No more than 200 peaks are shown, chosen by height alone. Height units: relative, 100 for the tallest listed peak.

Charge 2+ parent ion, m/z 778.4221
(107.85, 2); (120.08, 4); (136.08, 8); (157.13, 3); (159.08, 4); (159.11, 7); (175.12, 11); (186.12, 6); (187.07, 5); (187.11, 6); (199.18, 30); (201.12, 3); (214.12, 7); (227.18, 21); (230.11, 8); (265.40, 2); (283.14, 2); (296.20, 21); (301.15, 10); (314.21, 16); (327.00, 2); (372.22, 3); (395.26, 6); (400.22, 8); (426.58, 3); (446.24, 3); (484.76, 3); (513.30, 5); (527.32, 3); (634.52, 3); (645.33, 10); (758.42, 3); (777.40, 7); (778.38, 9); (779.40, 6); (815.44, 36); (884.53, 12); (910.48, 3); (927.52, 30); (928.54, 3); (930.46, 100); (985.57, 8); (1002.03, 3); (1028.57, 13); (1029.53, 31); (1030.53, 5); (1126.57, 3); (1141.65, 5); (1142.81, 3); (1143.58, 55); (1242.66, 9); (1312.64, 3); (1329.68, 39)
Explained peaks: 175.12: y1; 446.24: y4; 645.33: y6; 758.42: y7; 815.44: y8; 930.46: y9; 1029.53: y10; 1143.58: y11; 1242.66: y12; 1329.68: y13; 227.18: b2; 314.21: b3; 527.32: b5; 1312.64: y13-NH3; 296.20: b3-H2O; 395.26: b4-H2O; 199.18: a2; 159.11: int SV-CO; 186.12: int VN-CO; 187.11: int SV; 201.12: int IS; 214.12: int VN; 283.14: int SVN-H2O; 301.15: int SVN; 400.22: int SVNV
Ranked matches:
1. IISVNVN(deam)GIQAAAER 0.99
Chemical formula: C66H114N20O23 | Error: -4.4 ppm | Share of listed intensity explained: 73% | Bonds covered: 10 of 14 | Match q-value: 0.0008

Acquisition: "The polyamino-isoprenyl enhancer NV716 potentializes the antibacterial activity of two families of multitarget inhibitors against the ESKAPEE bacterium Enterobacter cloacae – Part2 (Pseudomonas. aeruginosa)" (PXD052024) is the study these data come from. The sample material stems from Pseudomonas aeruginosa BWHPSA046. Proteins were proteolysed with trypsin. Instrument: Q Exactive Plus. The software merged each recognised isotope cluster into one peak at charge 1.